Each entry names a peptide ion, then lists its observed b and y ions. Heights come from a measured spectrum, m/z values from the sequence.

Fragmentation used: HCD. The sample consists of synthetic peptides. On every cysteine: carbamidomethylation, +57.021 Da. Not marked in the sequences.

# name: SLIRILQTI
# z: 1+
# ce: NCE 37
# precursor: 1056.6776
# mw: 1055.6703
m/z (Th)  INTENSITY annotation
-----------------------------
132.102   11        y1
201.123   100       b2
314.207   56        b3
470.309   100       b4
583.393   19        b5
696.477   13        b6
743.477   14        y6
824.535   19        b7
925.583   16        b8
//

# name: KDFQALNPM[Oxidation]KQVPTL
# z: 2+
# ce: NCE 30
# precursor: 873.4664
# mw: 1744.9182
m/z (Th)  INTENSITY annotation
-----------------------------
233.150   16        y2
244.129   5         b2
330.202   100       y3
391.198   3         b3
429.271   10        y4
519.256   3         b4
590.293   7         b5
595.305   4         b10(2+)
659.335   23        b11(2+)
703.377   15        b6
708.869   28        b12(2+)
757.395   6         b13(2+)
807.919   4         b14(2+)
809.419   2         y14(2+)
817.420   26        b7
832.460   4         y7
914.473   2         b8
929.512   11        y8
1043.555  4         y9
1061.508  5         b9
1156.639  1         y10
1189.603  4         b10
1227.677  2         y11
1317.662  5         b11
1416.730  17        b12
//

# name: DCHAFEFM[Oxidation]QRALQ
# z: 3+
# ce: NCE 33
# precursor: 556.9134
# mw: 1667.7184
m/z (Th)  INTENSITY annotation
-----------------------------
147.076   100       y1
260.160   13        y2
276.065   5         b2
316.118   2         b5(2+)
380.640   7         b6(2+)
413.124   35        b3
454.174   3         b7(2+)
484.161   38        b4
487.299   10        y4
527.691   2         b8(2+)
593.290   2         y9(2+)
615.357   25        y5
631.229   21        b5
669.771   33        b10(2+)
705.290   50        b11(2+)
760.272   30        b6
761.832   15        b12(2+)
907.340   8         b7
909.461   2         y7
//